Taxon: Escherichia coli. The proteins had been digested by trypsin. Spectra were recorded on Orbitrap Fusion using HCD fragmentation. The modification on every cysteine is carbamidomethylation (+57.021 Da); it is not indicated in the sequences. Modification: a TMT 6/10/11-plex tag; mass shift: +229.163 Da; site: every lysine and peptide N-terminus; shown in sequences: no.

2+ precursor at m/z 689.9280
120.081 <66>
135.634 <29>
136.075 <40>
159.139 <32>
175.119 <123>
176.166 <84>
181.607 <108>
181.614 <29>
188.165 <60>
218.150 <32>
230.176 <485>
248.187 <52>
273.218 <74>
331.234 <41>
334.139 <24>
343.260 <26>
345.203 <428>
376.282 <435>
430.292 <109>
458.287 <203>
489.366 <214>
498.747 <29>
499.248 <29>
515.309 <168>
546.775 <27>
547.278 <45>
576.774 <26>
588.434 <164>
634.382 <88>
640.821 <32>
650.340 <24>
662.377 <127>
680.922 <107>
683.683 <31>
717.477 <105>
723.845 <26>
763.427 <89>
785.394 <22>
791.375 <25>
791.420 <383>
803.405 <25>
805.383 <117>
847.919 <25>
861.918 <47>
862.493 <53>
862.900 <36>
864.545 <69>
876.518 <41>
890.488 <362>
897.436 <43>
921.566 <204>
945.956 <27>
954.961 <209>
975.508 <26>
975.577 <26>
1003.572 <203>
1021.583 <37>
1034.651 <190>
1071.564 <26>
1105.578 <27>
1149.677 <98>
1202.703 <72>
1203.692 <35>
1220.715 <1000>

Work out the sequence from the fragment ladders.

Precursor m/z = 689.9280, charge = 2+, neutral mass = 1377.841 Da.

Starting from water plus a proton (19.018), the y series reads from the C-terminus:
y1 376.282: +357.264 = K(+229.16)
y2 489.366: +113.084 = L/I
y3 588.434: +99.068 = V
y4 717.477: +129.043 = E
y5 864.545: +147.068 = F
y6 921.566: +57.021 = G
y7 1034.651: +113.085 = L/I
Gap from the last y ion to MH+: 344.20 = D with the terminal +229.16

b ions, from the N-terminus, starting at a proton (1.007):
b1 345.203: +344.196 = D with the terminal +229.16
b2 458.287: +113.084 = L/I
b3 515.309: +57.022 = G
b4 662.377: +147.068 = F
b5 791.420: +129.043 = E
b6 890.488: +99.068 = V
b7 1003.572: +113.084 = L/I
Final b -> MH+ less water: 357.27 = K(+229.16)

Answer: the peptide is DLGFEVIK, with calculated mass 1377.827 Da. The ladders do not distinguish L from I.

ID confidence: firm, 99%
Fragment ions: imm. F = 120.081, b1 = 345.203, y1 = 376.282, a2 = 430.292, b2 = 458.287, y2 = 489.366, b3 = 515.309, y3 = 588.434, a4 = 634.382, b4 = 662.377, precursor-H2O++ = 680.922, y4 = 717.477, a5 = 763.427, b5 = 791.420, a6 = 862.493, y5 = 864.545, b6 = 890.488, y6 = 921.566, a7 = 975.577, b7 = 1003.572, y7 = 1034.651